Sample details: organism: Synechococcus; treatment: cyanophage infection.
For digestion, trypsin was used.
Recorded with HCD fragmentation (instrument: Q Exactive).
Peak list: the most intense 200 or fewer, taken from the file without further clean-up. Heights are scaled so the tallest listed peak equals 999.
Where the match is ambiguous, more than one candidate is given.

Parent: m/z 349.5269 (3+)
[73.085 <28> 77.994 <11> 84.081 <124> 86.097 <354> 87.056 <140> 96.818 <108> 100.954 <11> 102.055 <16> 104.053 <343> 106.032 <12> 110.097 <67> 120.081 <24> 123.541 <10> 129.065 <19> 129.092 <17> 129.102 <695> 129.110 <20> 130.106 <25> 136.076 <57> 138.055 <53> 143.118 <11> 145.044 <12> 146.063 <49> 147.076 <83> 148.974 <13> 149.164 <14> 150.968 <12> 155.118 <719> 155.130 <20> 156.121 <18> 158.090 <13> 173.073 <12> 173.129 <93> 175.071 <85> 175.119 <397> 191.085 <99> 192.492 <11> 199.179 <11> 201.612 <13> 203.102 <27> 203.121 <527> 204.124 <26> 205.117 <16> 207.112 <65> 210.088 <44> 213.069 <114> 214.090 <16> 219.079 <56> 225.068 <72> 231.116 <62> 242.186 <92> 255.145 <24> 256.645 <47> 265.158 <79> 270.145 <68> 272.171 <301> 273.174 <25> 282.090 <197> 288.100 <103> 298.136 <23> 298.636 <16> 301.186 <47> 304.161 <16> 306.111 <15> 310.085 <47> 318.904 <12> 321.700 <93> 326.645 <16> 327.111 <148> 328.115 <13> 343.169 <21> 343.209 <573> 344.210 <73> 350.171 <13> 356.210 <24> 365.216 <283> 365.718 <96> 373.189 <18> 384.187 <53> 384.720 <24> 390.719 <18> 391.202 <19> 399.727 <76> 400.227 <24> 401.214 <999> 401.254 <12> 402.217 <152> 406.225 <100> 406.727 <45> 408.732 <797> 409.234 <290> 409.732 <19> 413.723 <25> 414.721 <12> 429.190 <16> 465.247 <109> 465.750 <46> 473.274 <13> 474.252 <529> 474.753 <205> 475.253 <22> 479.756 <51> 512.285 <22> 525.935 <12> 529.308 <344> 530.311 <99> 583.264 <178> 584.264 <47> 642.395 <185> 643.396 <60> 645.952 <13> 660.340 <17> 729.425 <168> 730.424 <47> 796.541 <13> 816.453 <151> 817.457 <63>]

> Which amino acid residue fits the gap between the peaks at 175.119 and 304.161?
The spacing comes out at 129.042. That corresponds to glutamate (E), residue mass 129.043.

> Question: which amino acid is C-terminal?
R, arginine.

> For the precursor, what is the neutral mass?
By the relation M = (m/z − 1.00728) × 3, M is 1045.559 Da.

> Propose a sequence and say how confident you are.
{"VMSSLKPER": 0.99}

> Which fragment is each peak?
imm. K-NH3 84.081
imm. L/I 86.097
imm. E 102.055
imm. M 104.053
internal SS-CO 147.076
y1-NH3 158.090
internal SS 175.071
y1 175.119
internal MS-CO 191.085
a2 203.121
a2 isotope 204.124
internal MS 219.079
b2 231.116
internal LK 242.186
y4-NH3²⁺ 256.645
y4²⁺ 265.158
internal MSS-H2O 288.100
y2 304.161
internal MSS 306.111
y5²⁺ 321.700
y6-H2O²⁺ 356.210
y6²⁺ 365.216
y6²⁺ isotope 365.718
y3-NH3 384.187
y7-H2O²⁺ 399.727
y7-H2O²⁺ isotope 400.227
y3 401.214
y3 isotope 402.217
y7²⁺ 408.732
y7²⁺ isotope 409.234
y7²⁺ 2nd isotope 409.732
y8-H2O²⁺ 465.247
y8-H2O²⁺ isotope 465.750
y8²⁺ 474.252
y8²⁺ isotope 474.753
y8²⁺ 2nd isotope 475.253
y4-NH3 512.285
y4 529.308
y4 isotope 530.311
y5 642.395
y5 isotope 643.396
y6 729.425
y6 isotope 730.424
y7 816.453
y7 isotope 817.457

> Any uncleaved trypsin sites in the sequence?
No missed sites.

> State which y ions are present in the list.
y1, y2, y3, y4, y5, y6, y7 and y8.